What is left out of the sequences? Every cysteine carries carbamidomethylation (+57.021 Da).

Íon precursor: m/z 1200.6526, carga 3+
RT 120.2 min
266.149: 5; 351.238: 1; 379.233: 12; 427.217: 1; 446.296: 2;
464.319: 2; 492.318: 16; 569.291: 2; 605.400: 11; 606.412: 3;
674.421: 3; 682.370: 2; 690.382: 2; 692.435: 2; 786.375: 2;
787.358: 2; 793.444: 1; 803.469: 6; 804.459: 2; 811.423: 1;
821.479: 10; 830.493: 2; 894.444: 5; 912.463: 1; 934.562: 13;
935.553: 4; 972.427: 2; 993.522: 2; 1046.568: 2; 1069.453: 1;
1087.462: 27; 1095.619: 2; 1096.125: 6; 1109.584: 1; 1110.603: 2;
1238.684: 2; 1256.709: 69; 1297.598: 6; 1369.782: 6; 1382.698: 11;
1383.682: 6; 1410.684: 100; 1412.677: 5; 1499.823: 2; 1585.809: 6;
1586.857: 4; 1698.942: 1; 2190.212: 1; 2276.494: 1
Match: ADDTRVEGQDPLIPPALLISEIPITDAALETVVK (good)
Elemental formula: C160H267N39O54
Calculated mass: 3598.9346 Da
Precursor error: +0.4 ppm
Explained intensity: 72%
Precursor neutral mass: 3598.936 Da
Annotation: 266.149 -> PPA internal, 379.233 -> IPPA internal, 427.217 -> SEIP internal, 446.296 -> y4, 492.318 -> PPALL internal, 569.291 -> PITDAA internal, 605.400 -> PPALLI internal, 787.358 -> b7, 793.444 -> y15^2, 830.493 -> y8, 972.427 -> b9, 1046.568 -> y10, 1069.453 -> b10-H2O, 1087.462 -> b10, 1095.619 -> y21^2, 1238.684 -> y12-H2O, 1256.709 -> y12, 1297.598 -> b12, 1369.782 -> y13, 1410.684 -> b13, 1698.942 -> y16

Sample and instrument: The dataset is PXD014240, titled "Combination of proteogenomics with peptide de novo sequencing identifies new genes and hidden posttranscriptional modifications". Organism: Sordaria macrospora. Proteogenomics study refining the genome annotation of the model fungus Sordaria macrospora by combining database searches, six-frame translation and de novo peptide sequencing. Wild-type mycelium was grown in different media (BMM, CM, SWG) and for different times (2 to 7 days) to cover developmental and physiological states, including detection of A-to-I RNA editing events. Sample conditions: strain: R19027 (wild type); genotype: wild type; genome: PRJNA391581; material: mycelium; time: 7 days; medium: BMM liquid medium; method: trypsin digestion, pH 8. The peptides come from proteins digested with trypsin.